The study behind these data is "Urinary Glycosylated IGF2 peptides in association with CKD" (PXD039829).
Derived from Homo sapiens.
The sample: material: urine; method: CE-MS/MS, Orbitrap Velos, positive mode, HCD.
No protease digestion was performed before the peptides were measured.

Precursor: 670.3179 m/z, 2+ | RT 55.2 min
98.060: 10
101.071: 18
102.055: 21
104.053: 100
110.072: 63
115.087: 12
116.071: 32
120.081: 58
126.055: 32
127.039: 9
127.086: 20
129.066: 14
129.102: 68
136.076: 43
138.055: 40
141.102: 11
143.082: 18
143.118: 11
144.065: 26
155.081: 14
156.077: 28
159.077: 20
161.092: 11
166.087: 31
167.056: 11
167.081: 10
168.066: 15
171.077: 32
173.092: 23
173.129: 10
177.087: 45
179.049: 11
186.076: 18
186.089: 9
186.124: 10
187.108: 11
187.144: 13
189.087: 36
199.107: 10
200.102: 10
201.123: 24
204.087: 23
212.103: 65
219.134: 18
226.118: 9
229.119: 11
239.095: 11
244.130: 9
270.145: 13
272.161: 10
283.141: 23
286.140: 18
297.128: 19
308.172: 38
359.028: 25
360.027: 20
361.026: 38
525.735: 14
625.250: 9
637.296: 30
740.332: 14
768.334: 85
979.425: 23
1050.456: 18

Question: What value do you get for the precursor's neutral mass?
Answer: 1338.621 Da, found by subtracting 1.00728 from the m/z and multiplying the difference by 2.

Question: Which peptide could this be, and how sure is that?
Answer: {"VAHVDDMPNALSA": 0.99}

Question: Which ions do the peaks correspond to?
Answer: y2 at 177.087; b3 at 308.172; b6 at 637.296; b7 at 768.334; b9 at 979.425; b10 at 1050.456; b10++ at 525.735; y2-H2O at 159.077; y3-H2O at 272.161; a2 at 143.118; int PNA at 283.141; imm(M) at 104.053; imm(H) at 110.072

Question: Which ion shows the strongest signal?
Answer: The peak at m/z 104.053 is the ion imm(M), which here means the immonium ion of methionine.